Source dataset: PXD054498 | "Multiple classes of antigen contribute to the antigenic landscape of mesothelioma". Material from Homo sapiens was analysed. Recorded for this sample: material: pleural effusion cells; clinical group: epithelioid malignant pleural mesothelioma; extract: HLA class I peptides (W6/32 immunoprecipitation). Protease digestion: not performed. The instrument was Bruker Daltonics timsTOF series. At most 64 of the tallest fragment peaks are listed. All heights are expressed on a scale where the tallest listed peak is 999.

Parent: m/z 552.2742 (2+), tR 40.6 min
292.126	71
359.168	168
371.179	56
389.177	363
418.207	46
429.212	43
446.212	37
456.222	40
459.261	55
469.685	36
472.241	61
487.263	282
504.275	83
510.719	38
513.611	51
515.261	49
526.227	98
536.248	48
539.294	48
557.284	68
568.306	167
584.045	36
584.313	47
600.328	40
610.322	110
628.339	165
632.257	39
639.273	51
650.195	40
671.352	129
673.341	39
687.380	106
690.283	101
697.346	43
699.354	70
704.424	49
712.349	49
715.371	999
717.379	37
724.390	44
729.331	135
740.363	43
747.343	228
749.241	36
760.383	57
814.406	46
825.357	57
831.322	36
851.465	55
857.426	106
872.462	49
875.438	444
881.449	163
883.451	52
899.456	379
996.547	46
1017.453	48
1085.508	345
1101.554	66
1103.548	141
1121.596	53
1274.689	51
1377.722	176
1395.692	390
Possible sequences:
#1 DIKPNFPSW (confidence 99%)
Molecular formula: C53H74N12O14 | Precursor mass error: -9.9 ppm | Matched intensity: 53% | Protein match: PiggyBac transposable element-derived protein 1 (PGBD1, Q96JS3) | Neutral mass: 1102.534 Da | Residues the ladder does not order: D1-I2, P4-N5
Peaks accounted for:
y2	292.126
internal PNF	359.168
y3	389.177
y7-H2O++	429.212
internal PNFP	456.222
internal KPNF	487.263
y4	536.248
b5	568.306
a6	687.380
b6	715.371
y6-H2O	729.331
y6	747.343
y7-H2O	857.426
y7	875.438
b8-H2O	881.449
b8	899.456
precursor	1103.548